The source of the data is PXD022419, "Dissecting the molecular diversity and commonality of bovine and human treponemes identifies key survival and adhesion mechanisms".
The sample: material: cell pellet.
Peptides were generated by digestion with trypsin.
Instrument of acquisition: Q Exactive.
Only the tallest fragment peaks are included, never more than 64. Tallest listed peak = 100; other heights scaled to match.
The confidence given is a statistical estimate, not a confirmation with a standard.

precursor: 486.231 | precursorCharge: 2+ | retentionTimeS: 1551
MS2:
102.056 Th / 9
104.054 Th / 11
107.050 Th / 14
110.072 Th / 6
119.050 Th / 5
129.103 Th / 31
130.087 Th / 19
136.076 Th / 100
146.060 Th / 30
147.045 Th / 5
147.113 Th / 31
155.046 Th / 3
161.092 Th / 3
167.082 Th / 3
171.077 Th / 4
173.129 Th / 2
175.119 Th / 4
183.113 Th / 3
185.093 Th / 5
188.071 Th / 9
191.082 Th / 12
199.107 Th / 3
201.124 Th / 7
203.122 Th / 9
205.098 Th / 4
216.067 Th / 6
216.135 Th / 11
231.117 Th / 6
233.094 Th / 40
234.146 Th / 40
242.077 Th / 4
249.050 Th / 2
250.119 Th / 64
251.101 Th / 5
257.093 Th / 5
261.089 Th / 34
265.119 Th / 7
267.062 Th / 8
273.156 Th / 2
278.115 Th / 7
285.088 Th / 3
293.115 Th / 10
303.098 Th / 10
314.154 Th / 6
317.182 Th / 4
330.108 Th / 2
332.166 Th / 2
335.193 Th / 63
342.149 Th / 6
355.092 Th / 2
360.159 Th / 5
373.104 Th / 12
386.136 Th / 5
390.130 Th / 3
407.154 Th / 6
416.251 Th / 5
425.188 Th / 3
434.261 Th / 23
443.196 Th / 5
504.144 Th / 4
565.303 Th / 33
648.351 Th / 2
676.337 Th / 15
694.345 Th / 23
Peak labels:
147.11: y1 +K
234.15: y2 +S
335.19: y3 +T
434.26: y4 +V
565.30: y5 +M
694.35: y6 +E
278.12: b2 +NY
407.15: b3 +E
129.10: y1-H2O
130.09: y1-NH3
216.14: y2-H2O
317.18: y3-H2O
416.25: y4-H2O
676.34: y6-H2O
261.09: b2-NH3
390.13: b3-NH3
250.12: a2
173.13: internal-VT-CO
183.11: internal-VT-H2O
201.12: internal-VT
203.12: internal-MV-CO
231.12: internal-MV
265.12: internal-YE-CO
293.12: internal-YE
314.15: internal-MVT-H2O
332.17: internal-MVT
342.15: internal-EMV-H2O
360.16: internal-EMV
102.06: imm(E)
104.05: imm(M)
136.08: imm(Y)
Assignment: NYEMVTSK - 0.99
Calculated mass: 970.4430 Da; Bonds covered: 6 of 7; From protein: Methyl-accepting chemotaxis protein (HMPREF9195_00325, A0AA87NN47)